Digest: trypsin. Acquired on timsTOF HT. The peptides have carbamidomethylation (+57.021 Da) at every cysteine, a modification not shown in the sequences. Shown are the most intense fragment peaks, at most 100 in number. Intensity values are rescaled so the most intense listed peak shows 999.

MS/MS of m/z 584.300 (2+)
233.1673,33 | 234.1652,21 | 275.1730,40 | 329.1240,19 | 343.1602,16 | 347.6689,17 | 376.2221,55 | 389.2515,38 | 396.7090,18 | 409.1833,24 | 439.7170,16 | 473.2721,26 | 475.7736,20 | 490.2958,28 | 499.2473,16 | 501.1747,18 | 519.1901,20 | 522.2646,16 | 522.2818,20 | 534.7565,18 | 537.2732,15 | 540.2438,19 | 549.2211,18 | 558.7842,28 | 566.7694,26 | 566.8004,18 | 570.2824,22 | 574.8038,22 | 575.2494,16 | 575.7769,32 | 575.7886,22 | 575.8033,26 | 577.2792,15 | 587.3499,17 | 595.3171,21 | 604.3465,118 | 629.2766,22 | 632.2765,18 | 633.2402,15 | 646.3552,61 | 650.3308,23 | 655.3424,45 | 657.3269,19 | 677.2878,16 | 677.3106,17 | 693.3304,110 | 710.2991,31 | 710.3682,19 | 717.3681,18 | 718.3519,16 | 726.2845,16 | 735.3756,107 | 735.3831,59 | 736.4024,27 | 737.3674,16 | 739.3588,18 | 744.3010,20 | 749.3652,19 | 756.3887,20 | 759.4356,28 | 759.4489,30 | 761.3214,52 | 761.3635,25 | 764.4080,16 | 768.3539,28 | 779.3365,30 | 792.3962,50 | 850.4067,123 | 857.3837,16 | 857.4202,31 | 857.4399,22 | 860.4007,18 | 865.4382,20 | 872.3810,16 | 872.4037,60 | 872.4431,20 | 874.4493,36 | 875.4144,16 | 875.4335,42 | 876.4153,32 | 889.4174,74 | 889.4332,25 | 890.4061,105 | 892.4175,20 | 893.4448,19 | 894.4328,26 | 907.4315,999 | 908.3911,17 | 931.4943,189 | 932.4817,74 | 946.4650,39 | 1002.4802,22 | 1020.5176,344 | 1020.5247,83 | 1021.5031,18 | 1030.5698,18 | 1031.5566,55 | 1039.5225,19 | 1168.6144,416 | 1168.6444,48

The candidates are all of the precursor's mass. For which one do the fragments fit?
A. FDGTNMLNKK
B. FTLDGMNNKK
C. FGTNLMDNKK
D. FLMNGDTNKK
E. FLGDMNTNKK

Result: E, FLGDMNTNKK.

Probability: 99%
Peak identities: y3 +NKK (389.2515) | y4 +T (490.2958) | y5 +N (604.3465) | y6 +M (735.3831) | y7 +D (850.4067) | y8 +G (907.4315) | y9 +L (1020.5176) | b7 (779.3365) | y4-NH3 (473.2721) | y6-H2O (717.3681) | y6-NH3 (718.3519) | y8-H2O (889.4174) | y8-NH3 (890.4061) | b7-H2O (761.3214) | a2 (233.1673) | precursor-NH3++ (575.7769)